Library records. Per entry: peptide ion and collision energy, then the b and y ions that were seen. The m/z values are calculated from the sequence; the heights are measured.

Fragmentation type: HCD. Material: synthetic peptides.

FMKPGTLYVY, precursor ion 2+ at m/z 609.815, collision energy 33
	182.08:100 "y1"
	279.12:12 "b2"
	281.15:46 "y2"
	388.21:8 "b7++"
	407.21:7 "b3"
	469.74:14 "b8++"
	662.33:9 "b6"
	775.42:77 "b7"
	812.42:18 "y7"
	938.48:95 "b8"
	940.51:30 "y8"
	1037.55:15 "b9"

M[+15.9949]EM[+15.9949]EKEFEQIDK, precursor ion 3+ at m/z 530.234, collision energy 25
	147.11:31 "y1"
	252.14:7 "y4++"
	262.14:30 "y2"
	277.09:22 "b2"
	316.67:6 "y5++"
	341.13:5 "b5++"
	375.22:26 "y3"
	390.20:23 "y6++"
	405.65:25 "b6++"
	424.12:9 "b3"
	454.72:4 "y7++"
	479.19:15 "b7++"
	503.28:55 "y4"
	518.77:18 "y8++"
	543.71:21 "b8++"
	553.16:12 "b4"
	583.29:30 "y9++"
	607.74:24 "b9++"
	632.33:50 "y5"
	656.81:100 "y10++"
	664.28:5 "b10++"
	681.26:5 "b5"
	721.33:43 "y11++"
	779.39:31 "y6"
	810.30:12 "b6"
	908.44:10 "y7"
	957.37:4 "b7"
	1086.41:3 "b8"
	1214.47:3 "b9"

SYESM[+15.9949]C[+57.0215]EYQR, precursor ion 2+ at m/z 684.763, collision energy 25
	175.12:29 "y1"
	251.10:100 "b2"
	303.18:28 "y2"
	380.15:35 "b3"
	451.68:9 "y6++"
	466.24:38 "y3"
	467.18:8 "b4"
	495.19:18 "y7++"
	559.72:29 "y8++"
	595.28:22 "y4"
	614.21:4 "b5"
	641.25:16 "y9++"
	755.31:52 "y5"
	774.24:3 "b6"
	902.35:25 "y6"
	903.29:2 "b7"
	989.38:95 "y7"
	1066.35:2 "b8"
	1118.42:64 "y8"
	1194.41:2 "b9"

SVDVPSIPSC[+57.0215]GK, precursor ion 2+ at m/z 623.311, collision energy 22
	187.11:14 "b2"
	302.13:41 "b3"
	401.20:28 "b4"
	423.21:14 "y8++"
	472.75:3 "y9++"
	498.26:1 "b5"
	548.25:15 "y5"
	661.33:1 "y6"
	698.37:2 "b7"
	748.37:3 "y7"
	845.42:100 "y8"
	944.49:4 "y9"
	1059.51:11 "y10"

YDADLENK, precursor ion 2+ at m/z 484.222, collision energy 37
	147.11:16 "y1"
	261.16:100 "y2"
	279.10:56 "b2"
	390.20:20 "y3"
	503.28:32 "y4"
	618.31:12 "y5"
	689.35:24 "y6"
	804.37:20 "y7"

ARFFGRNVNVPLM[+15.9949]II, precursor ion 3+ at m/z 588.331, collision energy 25
	132.10:7 "y1"
	245.19:17 "y2"
	392.22:2 "y3"
	531.78:3 "b9++"
	581.32:33 "b10++"
	602.36:2 "y5"
	686.39:54 "b12++"
	759.90:100 "b13++"
	816.45:25 "b14++"

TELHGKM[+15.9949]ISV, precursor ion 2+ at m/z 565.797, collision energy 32
	118.09:13 "y1"
	205.12:65 "y2"
	231.10:100 "b2"
	318.20:5 "y3"
	333.68:3 "b6++"
	344.18:13 "b3"
	394.21:38 "y7++"
	407.20:29 "b7++"
	450.75:20 "y8++"
	463.74:27 "b8++"
	465.24:4 "y4"
	481.24:32 "b4"
	507.26:32 "b9++"
	515.27:4 "y9++"
	538.26:10 "b5"
	593.33:5 "y5"
	650.35:38 "y6"
	666.36:40 "b6"
	787.41:40 "y7"
	813.39:21 "b7"
	900.50:14 "y8"
	926.48:18 "b8"
	1013.51:2 "b9"

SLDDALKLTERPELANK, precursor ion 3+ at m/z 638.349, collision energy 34
	147.11:40 "y1"
	201.12:71 "b2"
	261.16:30 "y2"
	316.15:17 "b3"
	332.19:12 "y3"
	414.24:3 "y7++"
	431.18:15 "b4"
	445.28:10 "y4"
	502.21:22 "b5"
	529.29:10 "y9++"
	585.83:26 "y10++"
	615.30:5 "b6"
	621.84:3 "b11++"
	649.88:53 "y11++"
	671.37:14 "y6"
	706.42:30 "y12++"
	734.89:11 "b13++"
	741.94:30 "y13++"
	791.43:10 "b14++"
	799.45:27 "y14++"
	826.95:11 "b15++"
	856.48:7 "b8"
	856.96:100 "y15++"
	883.97:9 "b16++"
	956.52:10 "y8"
	957.53:6 "b9"
	1057.56:37 "y9"
	1170.65:47 "y10"
	1298.74:15 "y11"

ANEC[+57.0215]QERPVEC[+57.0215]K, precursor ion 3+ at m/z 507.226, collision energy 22
	186.09:24 "b2"
	307.14:6 "y2"
	315.13:9 "b3"
	316.66:4 "y5++"
	394.71:9 "y6++"
	444.69:4 "b7++"
	459.23:13 "y7++"
	523.26:19 "y8++"
	603.27:41 "y9++"
	632.31:11 "y5"
	667.79:100 "y10++"
	724.82:19 "y11++"

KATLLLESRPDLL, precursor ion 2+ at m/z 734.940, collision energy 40
	132.10:1 "y1"
	200.14:41 "b2"
	245.19:5 "y2"
	301.19:15 "b3"
	414.27:13 "b4"
	457.27:26 "y4"
	527.36:8 "b5"
	612.85:3 "b11++"
	613.37:9 "y5"
	640.44:3 "b6"
	700.40:78 "y6"
	829.44:63 "y7"
	942.53:100 "y8"
	1055.61:78 "y9"
	1168.69:33 "y10"
	1269.74:35 "y11"
	1340.78:26 "y12"

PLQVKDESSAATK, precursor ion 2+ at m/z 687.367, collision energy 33
	147.11:82 "y1"
	211.14:25 "b2"
	248.16:100 "y2"
	319.20:39 "y3"
	339.20:43 "b3"
	390.23:14 "y4"
	438.27:14 "b4"
	477.27:18 "y5"
	528.27:7 "b10++"
	564.30:25 "y6"
	566.37:18 "b5"
	614.31:21 "b12++"
	681.39:18 "b6"
	693.34:39 "y7"
	808.37:61 "y8"
	810.44:11 "b7"
	897.47:7 "b8"
	984.50:18 "b9"
	1055.54:39 "b10"
	1126.57:46 "b11"
	1227.62:29 "b12"